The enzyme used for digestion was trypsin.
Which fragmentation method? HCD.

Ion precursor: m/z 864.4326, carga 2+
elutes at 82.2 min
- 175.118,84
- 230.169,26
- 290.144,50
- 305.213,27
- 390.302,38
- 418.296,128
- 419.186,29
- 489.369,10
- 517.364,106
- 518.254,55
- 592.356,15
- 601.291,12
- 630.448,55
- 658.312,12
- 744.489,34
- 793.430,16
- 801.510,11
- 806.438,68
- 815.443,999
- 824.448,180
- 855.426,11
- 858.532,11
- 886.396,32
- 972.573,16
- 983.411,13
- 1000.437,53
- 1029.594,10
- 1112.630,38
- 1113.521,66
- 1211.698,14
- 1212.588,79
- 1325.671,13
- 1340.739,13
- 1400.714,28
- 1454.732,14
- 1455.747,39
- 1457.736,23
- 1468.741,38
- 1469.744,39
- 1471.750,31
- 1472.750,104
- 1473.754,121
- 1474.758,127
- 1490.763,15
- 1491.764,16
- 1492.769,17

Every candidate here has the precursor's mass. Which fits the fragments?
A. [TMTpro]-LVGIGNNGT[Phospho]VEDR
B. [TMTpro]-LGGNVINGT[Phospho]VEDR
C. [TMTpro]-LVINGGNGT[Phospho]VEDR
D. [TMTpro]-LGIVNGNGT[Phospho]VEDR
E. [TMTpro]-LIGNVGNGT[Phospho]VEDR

[TMTpro]-LVINGGNGT[Phospho]VEDR, listed as C. Matches (b and y ions) = 10 for A, 9 for B, 12 for C, 9 for D and 9 for E.

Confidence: firm, 99%
Peak annotations:
- precursor-H3PO4++, 815.44
- b1+, 418.30
- b2+, 517.36
- y1+, 175.12
- y12-H3PO4+, 1212.59
- y11-H3PO4+, 1113.52
- y4+, 518.25
- b3+, 630.45
- y10-H3PO4+, 1000.44
- y2+, 290.14
- a1+, 390.30
- b9-H3PO4+, 1112.63
- b4+, 744.49
- y9-H3PO4+, 886.40
- y3+, 419.19
- cleaved tag, 305.21
- b7+, 972.57
- b10-H3PO4+, 1211.70
- b11-H3PO4+, 1340.74
- y5-H3PO4+, 601.29
- y6-H3PO4+, 658.31
- b5+, 801.51
- b6+, 858.53
- precursor-H2O++, 855.43
- b8+, 1029.59
- a2+, 489.37